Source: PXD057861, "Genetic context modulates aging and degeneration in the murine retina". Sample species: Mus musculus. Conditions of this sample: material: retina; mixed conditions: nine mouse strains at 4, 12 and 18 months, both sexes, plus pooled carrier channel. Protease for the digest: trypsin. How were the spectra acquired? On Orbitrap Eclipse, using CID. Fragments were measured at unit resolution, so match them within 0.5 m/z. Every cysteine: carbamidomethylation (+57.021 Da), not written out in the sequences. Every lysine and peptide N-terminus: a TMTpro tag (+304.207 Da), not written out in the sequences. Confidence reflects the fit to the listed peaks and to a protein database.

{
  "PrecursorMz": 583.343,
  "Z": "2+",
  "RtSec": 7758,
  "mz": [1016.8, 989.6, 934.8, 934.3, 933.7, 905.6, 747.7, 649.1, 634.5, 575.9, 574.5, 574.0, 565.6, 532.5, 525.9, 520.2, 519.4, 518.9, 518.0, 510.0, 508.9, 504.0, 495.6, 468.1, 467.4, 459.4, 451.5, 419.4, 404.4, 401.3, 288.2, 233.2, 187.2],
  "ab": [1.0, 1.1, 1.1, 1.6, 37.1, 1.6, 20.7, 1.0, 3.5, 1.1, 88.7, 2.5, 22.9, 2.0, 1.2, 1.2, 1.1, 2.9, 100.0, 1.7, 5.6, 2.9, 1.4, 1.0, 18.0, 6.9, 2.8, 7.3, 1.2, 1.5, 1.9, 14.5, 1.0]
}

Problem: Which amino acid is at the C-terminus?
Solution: Leucine or isoleucine, i.e. L/I.

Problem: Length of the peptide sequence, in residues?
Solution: 7 amino acid residues.

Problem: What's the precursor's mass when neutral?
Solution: Taking the proton mass 1.00728 off the m/z and then multiplying by 2 gives 1164.671 Da.

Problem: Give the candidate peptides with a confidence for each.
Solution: VTEIWTL (0.95)

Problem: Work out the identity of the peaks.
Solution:
ion	m/z
y2	233.2
y3	419.4
prec-H2O++	574.5
b3	634.5
b4	747.7
b5	933.7

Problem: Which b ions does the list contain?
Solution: b3, b4 and b5.